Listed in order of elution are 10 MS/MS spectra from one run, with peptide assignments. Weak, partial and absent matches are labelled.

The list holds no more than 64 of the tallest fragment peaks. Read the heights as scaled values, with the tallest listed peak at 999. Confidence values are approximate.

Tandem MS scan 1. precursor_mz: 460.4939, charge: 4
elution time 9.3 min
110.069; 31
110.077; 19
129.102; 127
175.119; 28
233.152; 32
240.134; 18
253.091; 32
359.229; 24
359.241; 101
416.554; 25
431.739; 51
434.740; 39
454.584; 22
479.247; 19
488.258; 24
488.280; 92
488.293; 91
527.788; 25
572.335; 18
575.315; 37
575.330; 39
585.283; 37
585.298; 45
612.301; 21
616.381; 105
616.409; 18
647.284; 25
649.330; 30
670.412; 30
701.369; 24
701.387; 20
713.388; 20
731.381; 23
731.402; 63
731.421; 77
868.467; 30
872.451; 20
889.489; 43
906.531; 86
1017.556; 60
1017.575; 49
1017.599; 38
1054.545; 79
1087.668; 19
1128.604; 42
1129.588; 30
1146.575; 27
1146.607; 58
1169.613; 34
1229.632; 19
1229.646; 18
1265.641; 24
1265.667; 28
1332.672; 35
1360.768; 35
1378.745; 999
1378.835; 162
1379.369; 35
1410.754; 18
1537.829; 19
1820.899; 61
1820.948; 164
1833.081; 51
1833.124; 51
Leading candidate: DGQKLKDWHDKEAIR - confident
Calculated monoisotopic mass: 1837.9435 Da
Precursor error: +1.6 ppm
Labelled peaks:
mz,ion
110.069,imm H
175.119,y1
359.241,y3
431.739,y14^4
434.740,y7^2
488.280,y4
527.788,y8^2
575.315,y14^3
585.283,y9^2
612.301,b10^2
616.381,y5
649.330,y10^2
670.412,b6
713.388,y6-H2O
731.402,y6
868.467,y7
1054.545,y8
1169.613,y9
1410.754,y11

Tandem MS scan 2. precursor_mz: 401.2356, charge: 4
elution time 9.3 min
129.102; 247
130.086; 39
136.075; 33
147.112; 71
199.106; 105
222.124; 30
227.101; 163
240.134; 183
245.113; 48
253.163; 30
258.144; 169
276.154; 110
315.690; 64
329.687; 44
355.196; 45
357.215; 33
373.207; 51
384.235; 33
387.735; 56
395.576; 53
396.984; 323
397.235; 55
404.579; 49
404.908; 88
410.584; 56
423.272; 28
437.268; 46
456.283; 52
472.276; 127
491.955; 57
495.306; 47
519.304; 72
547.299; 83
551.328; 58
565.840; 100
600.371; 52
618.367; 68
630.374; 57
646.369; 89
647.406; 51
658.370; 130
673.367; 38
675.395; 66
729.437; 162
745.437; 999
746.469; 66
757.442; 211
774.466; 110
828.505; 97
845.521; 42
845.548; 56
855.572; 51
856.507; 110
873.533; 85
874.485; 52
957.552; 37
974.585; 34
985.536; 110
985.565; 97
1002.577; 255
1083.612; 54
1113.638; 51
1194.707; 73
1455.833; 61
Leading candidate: unassigned

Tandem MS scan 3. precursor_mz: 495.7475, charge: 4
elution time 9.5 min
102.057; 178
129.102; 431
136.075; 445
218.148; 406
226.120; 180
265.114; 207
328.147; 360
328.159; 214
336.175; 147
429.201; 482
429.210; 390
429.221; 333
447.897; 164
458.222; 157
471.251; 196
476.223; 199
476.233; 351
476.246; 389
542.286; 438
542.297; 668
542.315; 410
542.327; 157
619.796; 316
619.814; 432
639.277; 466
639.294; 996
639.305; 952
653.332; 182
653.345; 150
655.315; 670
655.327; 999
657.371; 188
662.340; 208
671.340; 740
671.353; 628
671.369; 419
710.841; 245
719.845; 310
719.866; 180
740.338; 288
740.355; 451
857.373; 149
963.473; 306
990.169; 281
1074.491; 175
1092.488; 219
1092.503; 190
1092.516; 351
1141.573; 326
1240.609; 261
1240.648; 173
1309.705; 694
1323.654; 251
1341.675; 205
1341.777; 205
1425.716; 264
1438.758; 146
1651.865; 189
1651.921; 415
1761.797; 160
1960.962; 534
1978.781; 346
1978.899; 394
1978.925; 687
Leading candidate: NKADLEAQRDVTYEEAK - confident
Calculated monoisotopic mass: 1978.9596 Da
Precursor error: +0.7 ppm
Labelled peaks:
mz,ion
102.057,imm E
129.102,y1-H2O
136.075,imm Y
218.148,y2
226.120,b2-NH3
336.175,b6^2
429.201,internal-ADLE
429.210,b4
447.897,b12^3
458.222,y4-H2O
476.233,y4
542.297,b5
619.796,y10^2
639.294,y5
653.332,b6-H2O
655.327,y11^2
662.340,b12-H2O^2
671.340,b6
710.841,y12-H2O^2
719.845,y12^2
740.338,y6
1092.516,y9-H2O
1141.573,b10
1240.609,b11
1323.654,b12-H2O
1341.675,b12

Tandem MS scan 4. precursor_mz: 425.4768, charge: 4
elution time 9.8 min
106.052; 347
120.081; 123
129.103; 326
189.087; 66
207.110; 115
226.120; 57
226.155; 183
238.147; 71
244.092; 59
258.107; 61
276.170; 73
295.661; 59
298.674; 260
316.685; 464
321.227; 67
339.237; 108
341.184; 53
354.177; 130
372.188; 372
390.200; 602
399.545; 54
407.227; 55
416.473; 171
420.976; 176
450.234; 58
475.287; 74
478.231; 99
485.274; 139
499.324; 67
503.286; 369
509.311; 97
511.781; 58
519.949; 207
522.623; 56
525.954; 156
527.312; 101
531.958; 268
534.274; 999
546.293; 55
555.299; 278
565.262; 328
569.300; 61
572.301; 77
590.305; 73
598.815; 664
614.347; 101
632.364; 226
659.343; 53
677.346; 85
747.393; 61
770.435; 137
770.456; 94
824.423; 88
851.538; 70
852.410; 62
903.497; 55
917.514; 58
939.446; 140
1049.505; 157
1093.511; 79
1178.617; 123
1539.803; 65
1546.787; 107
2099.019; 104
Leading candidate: KSSSISSFKDPKISTS - confident
Calculated monoisotopic mass: 1697.8836 Da
Precursor error: -3.2 ppm
Labelled peaks:
mz,ion
106.052,y1
120.081,imm F
189.087,y2-H2O
226.155,internal-PK
276.170,internal-FK
295.661,b6^2
316.685,y6^2
339.237,internal-PKI
341.184,internal-KDP
372.188,b4-H2O
390.200,b4
399.545,y11^3
420.976,prec-H2O^4
450.234,internal-SSFK
475.287,a5
478.231,internal-SFKD
485.274,b5-H2O
503.286,b5
511.781,y9^2
531.958,b15^3
534.274,b10^2
546.293,y10-H2O^2
555.299,y10^2
572.301,b6-H2O
598.815,y11^2
614.347,y6-H2O
632.364,y6
659.343,b7-H2O
677.346,b7
747.393,y7
824.423,b8
1178.617,y11-H2O

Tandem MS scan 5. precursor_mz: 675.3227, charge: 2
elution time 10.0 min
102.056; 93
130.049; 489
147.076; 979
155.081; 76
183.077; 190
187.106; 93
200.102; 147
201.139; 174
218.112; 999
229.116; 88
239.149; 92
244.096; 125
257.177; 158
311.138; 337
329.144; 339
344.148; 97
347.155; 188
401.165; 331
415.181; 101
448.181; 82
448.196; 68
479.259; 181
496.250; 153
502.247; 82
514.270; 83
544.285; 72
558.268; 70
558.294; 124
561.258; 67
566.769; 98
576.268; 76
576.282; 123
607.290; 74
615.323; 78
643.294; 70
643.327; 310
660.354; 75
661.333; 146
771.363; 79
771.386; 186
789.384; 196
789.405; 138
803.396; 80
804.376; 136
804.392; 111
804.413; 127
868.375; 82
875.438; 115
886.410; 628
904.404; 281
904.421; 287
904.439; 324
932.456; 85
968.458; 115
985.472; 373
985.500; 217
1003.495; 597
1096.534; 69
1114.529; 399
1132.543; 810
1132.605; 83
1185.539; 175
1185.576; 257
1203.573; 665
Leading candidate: EAQKGFQDVEAQ - confident
Calculated monoisotopic mass: 1348.6259 Da
Precursor error: +3.7 ppm
Labelled peaks:
mz,ion
102.056,a1
130.049,y1-NH3
147.076,y1
183.077,b2-H2O
200.102,y2-H2O
218.112,y2
229.116,internal-VE
244.096,internal-QD
311.138,b3-H2O
329.144,b3
344.148,internal-DVE
347.155,y3
415.181,internal-DVEA
448.181,internal-GFQD
496.250,b5-H2O
502.247,b9^2
514.270,b5
558.268,b10-NH3^2
561.258,y5
566.769,b10^2
643.327,b6-H2O
661.333,b6
771.386,b7-H2O
789.384,b7
886.410,b8-H2O
904.421,b8
985.472,b9-H2O
1003.495,b9
1114.529,b10-H2O
1132.543,b10
1185.539,b11-H2O
1203.573,b11

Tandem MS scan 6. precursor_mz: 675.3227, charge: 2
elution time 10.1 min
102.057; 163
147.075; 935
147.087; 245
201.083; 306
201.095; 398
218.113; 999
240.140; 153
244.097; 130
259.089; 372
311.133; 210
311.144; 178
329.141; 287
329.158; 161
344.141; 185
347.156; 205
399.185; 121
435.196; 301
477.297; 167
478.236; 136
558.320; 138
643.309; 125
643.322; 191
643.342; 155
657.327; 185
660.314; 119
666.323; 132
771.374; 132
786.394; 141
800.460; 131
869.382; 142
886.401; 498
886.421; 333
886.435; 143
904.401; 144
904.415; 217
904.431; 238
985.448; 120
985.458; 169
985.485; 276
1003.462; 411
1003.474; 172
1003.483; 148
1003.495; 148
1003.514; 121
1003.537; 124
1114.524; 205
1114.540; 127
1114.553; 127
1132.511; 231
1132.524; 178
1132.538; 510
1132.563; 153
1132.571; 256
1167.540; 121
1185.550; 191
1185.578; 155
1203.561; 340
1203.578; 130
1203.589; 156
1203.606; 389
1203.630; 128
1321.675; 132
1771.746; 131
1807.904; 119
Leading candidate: EAQKGFQDVEAQ - confident
Calculated monoisotopic mass: 1348.6259 Da
Precursor error: +3.7 ppm
Labelled peaks:
mz,ion
102.057,a1
147.075,y1
218.113,y2
311.133,b3-H2O
329.141,b3
344.141,internal-DVE
347.156,y3
643.322,b6-H2O
771.374,b7-H2O
886.401,b8-H2O
904.415,b8
1003.483,b9
1114.524,b10-H2O
1132.524,b10
1185.550,b11-H2O
1203.561,b11

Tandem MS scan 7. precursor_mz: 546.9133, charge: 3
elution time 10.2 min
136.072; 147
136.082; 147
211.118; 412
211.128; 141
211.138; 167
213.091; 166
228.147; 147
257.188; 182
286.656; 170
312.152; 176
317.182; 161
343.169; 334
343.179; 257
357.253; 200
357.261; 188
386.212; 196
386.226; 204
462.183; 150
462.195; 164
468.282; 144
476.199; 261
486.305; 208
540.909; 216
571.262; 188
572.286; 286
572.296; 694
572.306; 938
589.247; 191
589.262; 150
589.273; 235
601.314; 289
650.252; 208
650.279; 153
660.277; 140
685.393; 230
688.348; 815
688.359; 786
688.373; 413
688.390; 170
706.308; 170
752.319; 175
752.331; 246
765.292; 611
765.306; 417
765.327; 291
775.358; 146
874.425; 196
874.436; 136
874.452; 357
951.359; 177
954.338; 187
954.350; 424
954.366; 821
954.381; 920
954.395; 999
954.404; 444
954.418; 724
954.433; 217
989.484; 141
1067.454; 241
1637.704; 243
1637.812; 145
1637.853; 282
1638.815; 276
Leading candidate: REESSYSDIPDVKN - leaning
Labelled peaks:
mz,ion
286.656,y5^2
540.909,prec-H2O^3
571.262,b5-H2O
572.306,y5
589.262,b5
685.393,y6
752.319,b6
954.381,b8
1067.454,b9

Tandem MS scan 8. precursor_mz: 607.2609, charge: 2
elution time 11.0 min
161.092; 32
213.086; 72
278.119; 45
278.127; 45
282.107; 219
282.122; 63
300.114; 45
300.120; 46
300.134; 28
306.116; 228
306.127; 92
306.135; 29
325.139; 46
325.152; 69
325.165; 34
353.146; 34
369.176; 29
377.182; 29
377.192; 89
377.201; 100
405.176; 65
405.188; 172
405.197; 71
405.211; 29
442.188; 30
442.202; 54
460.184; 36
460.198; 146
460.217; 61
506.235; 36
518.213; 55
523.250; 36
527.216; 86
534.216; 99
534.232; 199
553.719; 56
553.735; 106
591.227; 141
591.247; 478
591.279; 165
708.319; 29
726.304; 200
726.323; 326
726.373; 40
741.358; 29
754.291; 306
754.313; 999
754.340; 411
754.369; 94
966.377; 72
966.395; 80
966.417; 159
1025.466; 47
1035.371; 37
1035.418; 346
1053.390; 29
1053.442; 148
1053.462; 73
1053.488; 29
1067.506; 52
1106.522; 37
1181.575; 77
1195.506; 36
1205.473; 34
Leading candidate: [Gln->pyro-Glu]-QGHVEGYPDSAA - confident
Calculated monoisotopic mass: 1212.5047 Da
Precursor error: +2.1 ppm
Labelled peaks:
mz,ion
161.092,y2
213.086,internal-PD
278.127,a3
282.107,internal-PDS-H2O
300.120,internal-PDS
306.116,b3
377.192,a4
405.188,b4
442.188,y5-H2O
460.198,y5
506.235,a5
518.213,b10-H2O^2
527.216,b10^2
534.232,b5
553.735,b11-H2O^2
591.247,b6
726.323,a7
754.313,b7
966.395,b9
1035.418,b10-H2O
1053.442,b10

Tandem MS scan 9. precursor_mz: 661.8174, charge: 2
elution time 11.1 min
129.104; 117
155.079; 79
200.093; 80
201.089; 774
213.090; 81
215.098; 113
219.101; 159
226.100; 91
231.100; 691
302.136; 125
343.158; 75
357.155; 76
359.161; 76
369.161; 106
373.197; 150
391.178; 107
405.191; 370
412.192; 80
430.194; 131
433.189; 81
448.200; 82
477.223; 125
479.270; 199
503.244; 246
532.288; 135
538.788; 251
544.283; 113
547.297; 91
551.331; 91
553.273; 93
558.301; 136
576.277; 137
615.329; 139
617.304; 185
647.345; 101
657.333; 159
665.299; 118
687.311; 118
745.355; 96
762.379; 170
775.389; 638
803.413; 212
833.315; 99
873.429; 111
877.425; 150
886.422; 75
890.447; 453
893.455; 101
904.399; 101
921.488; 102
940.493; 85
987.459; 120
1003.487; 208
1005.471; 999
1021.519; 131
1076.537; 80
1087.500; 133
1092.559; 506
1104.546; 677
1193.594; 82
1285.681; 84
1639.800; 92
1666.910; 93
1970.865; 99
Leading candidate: TEAQKGFQDVEA - confident
Calculated monoisotopic mass: 1321.6150 Da
Precursor error: +4.0 ppm
Labelled peaks:
mz,ion
201.089,y2-H2O
213.090,b2-H2O
219.101,y2
231.100,b2
302.136,b3
373.197,b7-NH3^2
412.192,b4-H2O
430.194,b4
433.189,y4
503.244,b9^2
544.283,b10-NH3^2
558.301,b5
615.329,b6
617.304,b11^2
745.355,b7-NH3
762.379,b7
873.429,b8-NH3
890.447,b8
893.455,y8
987.459,b9-H2O
1003.487,y9-H2O
1005.471,b9
1021.519,y9
1087.500,b10-NH3
1092.559,y10
1104.546,b10

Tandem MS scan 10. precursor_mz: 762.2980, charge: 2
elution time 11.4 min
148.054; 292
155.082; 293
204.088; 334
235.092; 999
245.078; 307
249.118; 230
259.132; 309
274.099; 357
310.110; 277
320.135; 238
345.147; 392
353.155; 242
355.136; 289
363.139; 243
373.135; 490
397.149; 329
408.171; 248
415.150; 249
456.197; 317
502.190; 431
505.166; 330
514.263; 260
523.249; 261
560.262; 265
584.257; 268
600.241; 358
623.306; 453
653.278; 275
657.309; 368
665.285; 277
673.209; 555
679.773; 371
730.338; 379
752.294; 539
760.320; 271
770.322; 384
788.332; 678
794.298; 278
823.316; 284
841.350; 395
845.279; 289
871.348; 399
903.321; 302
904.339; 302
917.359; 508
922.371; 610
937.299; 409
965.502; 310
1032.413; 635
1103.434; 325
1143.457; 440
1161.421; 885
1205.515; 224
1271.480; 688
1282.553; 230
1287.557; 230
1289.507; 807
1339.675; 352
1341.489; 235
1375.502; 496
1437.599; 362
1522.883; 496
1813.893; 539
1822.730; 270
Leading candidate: GPSGSSEWEDEQSE - fairly confident
Calculated monoisotopic mass: 1522.5696 Da
Precursor error: +7.8 ppm
Labelled peaks:
mz,ion
155.082,b2
235.092,y2
345.147,y3-H2O
363.139,y3
373.135,internal-DEQ
760.320,a8
770.322,b8-H2O
788.332,b8
904.339,y7-H2O
917.359,b9
922.371,y7
1032.413,b10
1143.457,b11-H2O
1161.421,b11
1271.480,b12-H2O
1289.507,b12

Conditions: organism=Homo sapiens. HLA-DQ affinity purification with SPVL3 antibody from cell pellets, acid elution, offline C18 RP-HPLC fractionation at pH 2 (2-min fractions), with iRT peptides added; nanoLC C18 gradient, TripleTOF 5600, positive mode IDA with CID. Prep note: protease digestion skipped. Acquisition instrument: TripleTOF 5600.